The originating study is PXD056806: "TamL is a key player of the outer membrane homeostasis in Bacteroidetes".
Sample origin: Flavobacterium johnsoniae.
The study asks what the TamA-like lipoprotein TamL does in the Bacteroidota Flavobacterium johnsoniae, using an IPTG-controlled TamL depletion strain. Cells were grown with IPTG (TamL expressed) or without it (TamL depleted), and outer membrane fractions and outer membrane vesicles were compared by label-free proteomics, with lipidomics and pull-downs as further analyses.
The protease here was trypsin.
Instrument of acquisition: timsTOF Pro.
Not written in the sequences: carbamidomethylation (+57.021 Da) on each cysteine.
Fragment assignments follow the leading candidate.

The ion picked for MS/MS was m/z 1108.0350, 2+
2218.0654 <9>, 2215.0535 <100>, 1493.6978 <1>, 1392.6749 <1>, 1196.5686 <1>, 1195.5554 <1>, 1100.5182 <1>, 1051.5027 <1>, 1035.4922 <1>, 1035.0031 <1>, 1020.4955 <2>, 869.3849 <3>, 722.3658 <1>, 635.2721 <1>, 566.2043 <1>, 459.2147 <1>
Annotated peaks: 722.3658 y6; 1195.5554 y10; 1051.5027 y18++; 459.2147 b4; 1020.4955 b9; 1493.6978 b13; 869.3849 b15++ +DE; 1100.5182 b10-NH3; 2215.0535 prec; 1196.5686 y10 isotope
Hits:
1. LSEEYGVNKPFNDDELFAK, probability 90%
Modified residues: none; Calculated mass: 2214.0481 Da; Explained intensity: 88%; Bond coverage: 5 of 18; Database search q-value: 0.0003; Organism: Flavobacterium johnsoniae; Neutral mass: 2214.055 Da; Order taken from the database: S2-E4, Y5-K9, P10-D13, D14-E15, L16-K19